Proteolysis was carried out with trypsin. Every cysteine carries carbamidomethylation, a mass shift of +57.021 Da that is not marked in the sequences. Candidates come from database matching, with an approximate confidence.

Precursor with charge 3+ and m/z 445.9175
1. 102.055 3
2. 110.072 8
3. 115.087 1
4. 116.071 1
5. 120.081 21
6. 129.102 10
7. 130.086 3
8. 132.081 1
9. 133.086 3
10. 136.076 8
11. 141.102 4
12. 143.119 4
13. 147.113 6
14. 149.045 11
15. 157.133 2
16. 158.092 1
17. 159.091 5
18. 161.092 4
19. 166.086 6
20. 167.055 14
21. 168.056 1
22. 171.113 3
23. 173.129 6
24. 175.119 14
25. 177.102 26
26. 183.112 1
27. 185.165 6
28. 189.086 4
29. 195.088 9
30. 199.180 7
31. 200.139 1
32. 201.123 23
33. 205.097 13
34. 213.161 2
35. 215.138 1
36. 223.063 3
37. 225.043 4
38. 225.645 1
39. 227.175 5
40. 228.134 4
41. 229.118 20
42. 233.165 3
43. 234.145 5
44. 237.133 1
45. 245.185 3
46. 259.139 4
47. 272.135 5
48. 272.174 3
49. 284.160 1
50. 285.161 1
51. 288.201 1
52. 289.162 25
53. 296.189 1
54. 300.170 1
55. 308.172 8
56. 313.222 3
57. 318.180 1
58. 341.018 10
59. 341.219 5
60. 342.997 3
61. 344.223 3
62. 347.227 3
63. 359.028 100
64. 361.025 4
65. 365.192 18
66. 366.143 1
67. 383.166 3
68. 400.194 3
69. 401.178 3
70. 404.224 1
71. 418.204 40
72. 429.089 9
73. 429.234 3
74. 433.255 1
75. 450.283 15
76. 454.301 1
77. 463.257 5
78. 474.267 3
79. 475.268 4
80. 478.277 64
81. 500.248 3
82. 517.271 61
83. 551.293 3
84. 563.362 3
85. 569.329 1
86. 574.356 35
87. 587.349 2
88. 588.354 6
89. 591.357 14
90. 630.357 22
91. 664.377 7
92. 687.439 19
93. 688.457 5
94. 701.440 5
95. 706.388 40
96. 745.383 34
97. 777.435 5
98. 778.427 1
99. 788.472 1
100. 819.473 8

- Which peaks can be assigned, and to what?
  102.06	imm. E
110.07	imm. H
143.12	int GI-CO
158.09	y1-NH3
171.11	int GI
175.12	y1
185.17	int IV-CO
195.09	b2
199.18	int II-CO
201.12	int ID-CO
213.16	int IV
227.18	int II
228.13	int GIG
229.12	int ID
259.14	y4++
272.14	y2-NH3
289.16	y2
308.17	b3
341.22	int GIGI
365.19	b4
400.19	y3-H2O
401.18	y3-NH3
418.20	y3
450.28	a5
478.28	b5
500.25	y4-NH3
517.27	y4
563.36	a6
591.36	b6
630.36	y5
706.39	b7
745.38	y6
819.47	b8

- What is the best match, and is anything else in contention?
  1. HGIGIIDIVENR 0.99

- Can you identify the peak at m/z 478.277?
  The peak at m/z 478.277 is the ion b5, which here means the first 5 residues (HGIGI), charge 1+.

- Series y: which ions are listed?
  y1, y2, y3, y4, y5 and y6.

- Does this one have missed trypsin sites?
  The peptide contains none.